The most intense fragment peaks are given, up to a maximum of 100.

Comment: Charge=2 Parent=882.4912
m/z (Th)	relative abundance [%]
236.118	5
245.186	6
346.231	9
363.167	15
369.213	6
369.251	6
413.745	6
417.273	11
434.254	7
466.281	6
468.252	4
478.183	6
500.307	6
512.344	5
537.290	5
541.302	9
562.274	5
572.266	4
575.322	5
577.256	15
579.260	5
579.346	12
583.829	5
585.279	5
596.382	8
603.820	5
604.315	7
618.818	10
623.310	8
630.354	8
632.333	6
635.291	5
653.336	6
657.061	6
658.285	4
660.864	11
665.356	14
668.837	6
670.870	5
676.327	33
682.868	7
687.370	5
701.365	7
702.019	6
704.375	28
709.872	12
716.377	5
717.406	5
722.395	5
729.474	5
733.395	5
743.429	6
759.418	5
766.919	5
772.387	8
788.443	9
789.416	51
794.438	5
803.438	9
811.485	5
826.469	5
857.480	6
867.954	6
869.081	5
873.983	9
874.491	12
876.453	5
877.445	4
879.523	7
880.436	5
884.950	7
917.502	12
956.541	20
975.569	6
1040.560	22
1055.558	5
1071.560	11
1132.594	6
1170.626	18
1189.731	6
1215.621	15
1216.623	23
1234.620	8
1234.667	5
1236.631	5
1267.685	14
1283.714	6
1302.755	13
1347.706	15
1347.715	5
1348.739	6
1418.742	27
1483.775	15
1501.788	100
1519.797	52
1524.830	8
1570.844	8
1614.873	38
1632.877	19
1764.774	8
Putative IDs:
  YAQVDVIKSETIATLL, 0.99
Theoretical neutral mass: 1762.9717 Da; Mass error: -2.2 ppm; Bonds covered: 11 of 15; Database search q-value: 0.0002; From protein: Polyribonucleotide nucleotidyltransferase (pnp, Q8X9M3); Residues the ladder does not order: Y1-Q3, S9-T11
Peak assignments: 245.186 (y_2), 346.231 (y_3), 417.273 (y_4), 975.569 (y_9), 1302.755 (y_12), 363.167 (b_3), 577.256 (b_5), 676.327 (b_6), 789.416 (b_7), 917.502 (b_8), 1234.620 (b_11), 1347.715 (b_12), 1418.742 (b_13), 709.872 (b_13²⁺), 1519.797 (b_14), 1632.877 (b_15), 512.344 (y_5-H2O), 772.387 (b_7-NH3), 1216.623 (b_11-H2O), 665.356 (b_12-H2O²⁺), 701.365 (b_13-NH3²⁺), 1501.788 (b_14-H2O), 1614.873 (b_15-H2O), 873.983 (parent-NH3²⁺), 874.491 (parent-NH3²⁺+i)

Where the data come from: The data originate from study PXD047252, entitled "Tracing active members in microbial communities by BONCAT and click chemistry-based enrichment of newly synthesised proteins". Species in the dataset: Saccharomyces cerevisiae and Escherichia coli str. K-12 substr. W3110. Conditions of this sample: extract: newly synthesised protein eluate (amino acid-blocked streptavidin beads). Peptides were produced with trypsin as the protease. The instrument used was Bruker Daltonics timsTOF series.